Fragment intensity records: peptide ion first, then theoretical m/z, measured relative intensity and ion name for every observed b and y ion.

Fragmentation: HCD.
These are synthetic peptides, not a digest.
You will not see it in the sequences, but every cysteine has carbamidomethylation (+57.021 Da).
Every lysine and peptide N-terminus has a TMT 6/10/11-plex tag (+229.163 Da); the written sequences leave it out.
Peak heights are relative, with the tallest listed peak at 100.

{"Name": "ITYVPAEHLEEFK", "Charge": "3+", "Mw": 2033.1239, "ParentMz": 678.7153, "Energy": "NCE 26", "mz": [343.254, 376.276, 444.302, 447.760, 516.290, 523.344, 570.816, 580.811, 607.365, 627.358, 652.387, 664.856, 691.880, 706.434, 714.390, 756.401, 781.429, 829.935, 846.446, 874.524, 894.513, 1003.566, 1031.572, 1140.625, 1160.615, 1231.652, 1328.705], "intensity": [6, 20, 3, 1, 34, 32, 100, 5, 9, 49, 40, 19, 41, 43, 1, 27, 87, 6, 4, 10, 40, 42, 5, 2, 1, 1, 3], "ann": ["b1", "y1", "b2", "y5 2+", "y6 2+", "y2", "b8 2+", "y7 2+", "b3", "b9 2+", "y3", "y9 2+", "b10 2+", "b4", "y10 2+", "b11 2+", "y4", "b12 2+", "y12 2+", "b6", "y5", "b7", "y6", "b8", "y7", "y8", "y9"]}

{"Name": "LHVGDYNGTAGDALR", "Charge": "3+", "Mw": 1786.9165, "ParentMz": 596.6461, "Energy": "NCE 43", "mz": [175.119, 240.660, 288.203, 290.194, 318.705, 343.254, 359.240, 376.219, 457.750, 474.267, 480.313, 514.772, 531.289, 543.282, 579.382, 602.326, 636.403, 703.373, 751.430, 760.395, 874.438, 1028.536, 1037.501], "intensity": [36, 27, 5, 5, 13, 62, 47, 56, 2, 5, 100, 3, 20, 1, 10, 21, 5, 6, 20, 13, 6, 2, 3], "ann": ["y1", "b2 2+", "y2", "b3 2+", "b4 2+", "b1", "y3", "b5 2+", "b6 2+", "y4", "b2", "b7 2+", "y5", "b8 2+", "b3", "y6", "b4", "y7", "b5", "y8", "y9", "b7", "y10"]}

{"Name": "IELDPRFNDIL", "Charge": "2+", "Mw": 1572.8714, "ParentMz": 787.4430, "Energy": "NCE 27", "mz": [343.254, 472.297, 665.354, 700.408, 721.896, 874.478], "intensity": [2, 2, 8, 100, 2, 73], "ann": ["b1", "b2", "b9 2+", "b4", "b10 2+", "y7"]}

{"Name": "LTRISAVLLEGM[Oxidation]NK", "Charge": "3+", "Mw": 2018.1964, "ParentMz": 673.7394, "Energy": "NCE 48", "mz": [300.705, 319.181, 343.254, 376.276, 400.763, 436.282, 444.302, 485.816, 490.319, 542.358, 598.900, 600.403, 663.421, 691.932, 800.519, 871.556, 970.625, 1083.709], "intensity": [24, 8, 54, 100, 24, 59, 19, 65, 49, 48, 17, 12, 12, 6, 10, 22, 24, 13], "ann": ["b3 2+", "y3 2+", "b1", "y1", "b5 2+", "b6 2+", "b2", "b7 2+", "y2", "b8 2+", "b9 2+", "b3", "b10 2+", "b11 2+", "b5", "b6", "b7", "b8"]}

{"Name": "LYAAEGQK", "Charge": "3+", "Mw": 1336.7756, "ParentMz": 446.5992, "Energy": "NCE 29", "mz": [252.671, 281.182, 376.276, 504.334, 506.318, 561.356, 577.355, 648.392, 690.398, 761.435, 777.434], "intensity": [5, 2, 61, 24, 80, 100, 53, 22, 48, 6, 5], "ann": ["y2 2+", "y3 2+", "y1", "y2", "b2", "y3", "b3", "b4", "y4", "y5", "b5"]}

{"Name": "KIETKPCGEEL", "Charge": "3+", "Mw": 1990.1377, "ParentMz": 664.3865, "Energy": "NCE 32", "mz": [132.102, 261.145, 294.218, 350.760, 415.281, 465.805, 587.428, 607.239, 644.434, 700.512, 704.292, 772.976, 801.486, 829.555, 866.008, 930.529, 1061.550, 1162.598, 1291.640, 1404.724], "intensity": [7, 1, 18, 12, 37, 10, 7, 3, 100, 3, 46, 4, 4, 4, 12, 7, 4, 7, 3, 1], "ann": ["y1", "y2", "b1 2+", "b2 2+", "b3 2+", "b4 2+", "b1", "y5", "b5 2+", "b2", "y6", "b7 2+", "b8 2+", "b3", "b9 2+", "b10 2+", "y7", "y8", "y9", "y10"]}

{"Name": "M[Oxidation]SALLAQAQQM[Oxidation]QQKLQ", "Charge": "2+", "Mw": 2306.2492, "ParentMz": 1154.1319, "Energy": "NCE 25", "mz": [377.206, 464.238, 535.275, 617.418, 648.359, 745.477, 761.443, 832.480, 873.536, 960.539, 966.033, 1020.571, 1024.555, 1031.576, 1081.097, 1148.630, 1159.634, 1276.688, 1287.693, 1347.725, 1434.728, 1475.784, 1546.821, 1659.905, 1772.989], "intensity": [11, 5, 11, 13, 25, 9, 39, 31, 9, 27, 2, 8, 48, 18, 100, 13, 13, 12, 8, 16, 4, 13, 14, 6, 3], "ann": ["b1", "b2", "b3", "y3", "b4", "y4", "b5", "b6", "y5", "b7", "y15 2+", "y6", "b14 2+", "b8", "b15 2+", "y7", "b9", "y8", "b10", "y9", "b11", "y10", "y11", "y12", "y13"]}

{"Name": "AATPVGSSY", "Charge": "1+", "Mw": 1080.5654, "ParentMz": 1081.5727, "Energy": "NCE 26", "mz": [301.207, 372.244, 413.167, 473.292, 570.345, 609.288, 669.413, 710.336, 726.435, 781.373, 813.467, 900.499], "intensity": [10, 23, 1, 100, 1, 43, 41, 12, 19, 2, 27, 23], "ann": ["b1", "b2", "y4", "b3", "b4", "y6", "b5", "y7", "b6", "y8", "b7", "b8"]}

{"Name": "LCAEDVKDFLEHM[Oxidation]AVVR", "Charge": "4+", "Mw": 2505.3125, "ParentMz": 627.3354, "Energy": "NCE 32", "mz": [175.119, 274.187, 296.168, 343.254, 364.697, 373.256, 429.219, 444.293, 485.761, 503.285, 559.295, 563.650, 574.322, 591.328, 601.992, 616.808, 637.863, 639.338, 688.350, 695.376, 703.365, 712.029, 722.029, 728.387, 745.051, 768.910, 778.074, 795.437, 818.392, 825.452, 844.971, 857.430, 889.974, 917.460, 958.503, 970.514, 1232.609], "intensity": [14, 4, 1, 5, 38, 7, 5, 37, 5, 7, 19, 17, 11, 32, 2, 3, 14, 36, 17, 100, 7, 10, 3, 16, 7, 42, 4, 3, 26, 31, 1, 11, 80, 1, 2, 3, 1], "ann": ["y1", "y2", "y5 2+", "b1", "y6 2+", "y3", "y7 2+", "y4", "y8 2+", "b2", "y9 2+", "y12 3+", "b3", "y5", "y13 3+", "y10 2+", "b7 2+", "b12 3+", "b13 3+", "b8 2+", "b4", "b14 3+", "y16 3+", "y6", "b15 3+", "b9 2+", "b16 3+", "y11 2+", "b5", "b10 2+", "y12 2+", "y7", "b11 2+", "b6", "b12 2+", "y8", "y10"]}

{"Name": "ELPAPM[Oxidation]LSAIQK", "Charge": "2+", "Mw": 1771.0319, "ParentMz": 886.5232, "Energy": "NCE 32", "mz": [359.213, 376.276, 472.297, 504.334, 566.833, 569.350, 602.352, 617.418, 640.387, 650.878, 688.456, 707.420, 775.488, 884.475, 888.572, 997.559, 1035.607, 1084.591, 1132.660, 1155.628, 1203.697, 1268.712, 1300.750, 1396.771, 1413.834], "intensity": [55, 19, 100, 22, 15, 9, 2, 11, 43, 8, 10, 9, 14, 2, 7, 2, 1, 2, 20, 3, 3, 4, 35, 3, 5], "ann": ["b1", "y1", "b2", "y2", "y8 2+", "b3", "y9 2+", "y3", "b4", "y10 2+", "y4", "y11 2+", "y5", "b6", "y6", "b7", "y7", "b8", "y8", "b9", "y9", "b10", "y10", "b11", "y11"]}

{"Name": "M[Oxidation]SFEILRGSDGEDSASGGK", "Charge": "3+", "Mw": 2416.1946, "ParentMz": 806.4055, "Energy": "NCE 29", "mz": [376.276, 377.206, 433.297, 464.238, 490.319, 561.813, 577.351, 648.388, 691.353, 726.350, 735.420, 740.349, 782.892, 839.434, 841.898, 850.447, 853.433, 885.414, 903.955, 920.933, 966.517, 977.489, 1021.005, 1036.511, 1151.538, 1295.591], "intensity": [16, 11, 11, 3, 29, 8, 32, 16, 58, 3, 87, 11, 3, 16, 39, 18, 16, 3, 5, 3, 5, 24, 26, 100, 5, 16], "ann": ["y1", "b1", "y2", "b2", "y3", "b7 2+", "y4", "y5", "b10 2+", "y13 2+", "y6", "b4", "y14 2+", "y15 2+", "b13 2+", "y7", "b5", "b14 2+", "y16 2+", "b15 2+", "b6", "y17 2+", "y18 2+", "y9", "y10", "y12"]}

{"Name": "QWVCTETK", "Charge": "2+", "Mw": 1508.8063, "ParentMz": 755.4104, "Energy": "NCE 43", "mz": [358.229, 376.276, 477.323, 544.308, 606.366, 643.377, 707.414, 803.407, 867.444, 904.455, 966.513, 1033.497, 1152.592], "intensity": [100, 23, 21, 32, 7, 12, 7, 4, 10, 2, 4, 2, 3], "ann": ["b1", "y1", "y2", "b2", "y3", "b3", "y4", "b4", "y5", "b5", "y6", "b6", "y7"]}

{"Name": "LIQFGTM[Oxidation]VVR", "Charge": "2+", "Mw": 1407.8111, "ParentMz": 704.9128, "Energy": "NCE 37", "mz": [175.119, 274.187, 343.254, 373.256, 456.338, 584.397, 621.339, 678.360, 731.465, 788.487, 825.429, 953.487, 1036.570, 1066.571, 1135.638, 1234.707], "intensity": [67, 8, 100, 10, 59, 69, 1, 5, 29, 23, 6, 8, 11, 10, 6, 3], "ann": ["y1", "y2", "b1", "y3", "b2", "b3", "y5", "y6", "b4", "b5", "y7", "y8", "b7", "y9", "b8", "b9"]}